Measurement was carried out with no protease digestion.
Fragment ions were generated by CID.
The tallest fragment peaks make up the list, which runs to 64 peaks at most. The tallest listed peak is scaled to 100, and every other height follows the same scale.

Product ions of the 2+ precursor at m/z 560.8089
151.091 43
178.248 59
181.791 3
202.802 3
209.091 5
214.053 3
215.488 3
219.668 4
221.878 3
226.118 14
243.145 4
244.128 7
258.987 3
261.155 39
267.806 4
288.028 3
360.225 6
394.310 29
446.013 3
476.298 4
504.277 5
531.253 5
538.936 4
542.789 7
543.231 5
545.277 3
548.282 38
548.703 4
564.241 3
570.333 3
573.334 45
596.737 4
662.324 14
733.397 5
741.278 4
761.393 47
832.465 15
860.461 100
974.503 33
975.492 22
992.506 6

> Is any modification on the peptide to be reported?
The answer is no.

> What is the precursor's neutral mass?
Applying (m/z − 1.00728) × 2 yields 1119.603 Da.

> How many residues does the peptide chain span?
The peptide has 9 residues.

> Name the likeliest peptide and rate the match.
RYLDNVVNK, 99%

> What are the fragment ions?
| m/z | ion |
|---|---|
| 860.461 | b7 |
| 761.393 | b6 |
| 573.334 | y5 |
| 261.155 | y2 |
| 548.282 | b4 |
| 974.503 | b8 |
| 832.465 | a7 |
| 662.324 | b5 |
| 244.128 | y2-NH3 |
| 360.225 | y3 |
| 531.253 | b4-NH3 |
| 733.397 | a6 |
| 243.145 | y2-H2O |